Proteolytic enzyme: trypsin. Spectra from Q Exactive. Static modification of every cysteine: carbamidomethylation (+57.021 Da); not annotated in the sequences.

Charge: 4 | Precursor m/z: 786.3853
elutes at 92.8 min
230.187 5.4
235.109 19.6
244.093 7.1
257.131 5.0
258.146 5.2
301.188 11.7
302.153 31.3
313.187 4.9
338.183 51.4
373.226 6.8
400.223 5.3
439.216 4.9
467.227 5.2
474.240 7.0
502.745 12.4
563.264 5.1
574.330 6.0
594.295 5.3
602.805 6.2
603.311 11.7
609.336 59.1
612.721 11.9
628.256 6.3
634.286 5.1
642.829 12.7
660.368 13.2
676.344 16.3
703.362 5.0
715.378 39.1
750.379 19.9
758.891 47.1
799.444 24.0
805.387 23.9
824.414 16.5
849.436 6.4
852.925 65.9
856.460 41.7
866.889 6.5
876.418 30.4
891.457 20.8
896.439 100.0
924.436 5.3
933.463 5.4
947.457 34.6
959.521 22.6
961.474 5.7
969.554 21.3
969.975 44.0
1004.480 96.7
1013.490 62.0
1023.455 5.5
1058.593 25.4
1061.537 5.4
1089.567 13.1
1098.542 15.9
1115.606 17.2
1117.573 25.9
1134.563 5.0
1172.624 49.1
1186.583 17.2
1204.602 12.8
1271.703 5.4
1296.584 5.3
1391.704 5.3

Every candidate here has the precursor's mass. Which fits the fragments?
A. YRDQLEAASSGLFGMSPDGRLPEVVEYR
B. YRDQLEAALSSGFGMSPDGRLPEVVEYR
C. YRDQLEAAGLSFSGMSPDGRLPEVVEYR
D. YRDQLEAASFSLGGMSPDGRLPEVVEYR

It's C: YRDQLEAAGLSFSGMSPDGRLPEVVEYR.

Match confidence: almost certain, 99%
Peak annotations: 235.109 [int SF], 244.093 [int DQ], 258.146 [int GLS], 313.187 [int AAGL], 338.183 [y2+], 467.227 [y3+], 474.240 [b8++], 502.745 [b9++], 563.264 [b4+], 594.295 [b11-NH3++], 602.805 [b11++], 609.336 [y10++], 676.344 [b5+], 715.378 [y12++], 750.379 [y13-NH3++], 758.891 [y13++], 805.387 [b6+], 824.414 [y14++], 852.925 [y15++], 876.418 [b7+], 891.457 [y7+], 896.439 [y16++], 947.457 [b8+], 961.474 [y17-NH3++], 969.975 [y17++], 1004.480 [b9+], 1013.490 [y18++], 1089.567 [a10+], 1098.542 [y20++], 1117.573 [b10+], 1186.583 [b11-H2O+], 1204.602 [b11+]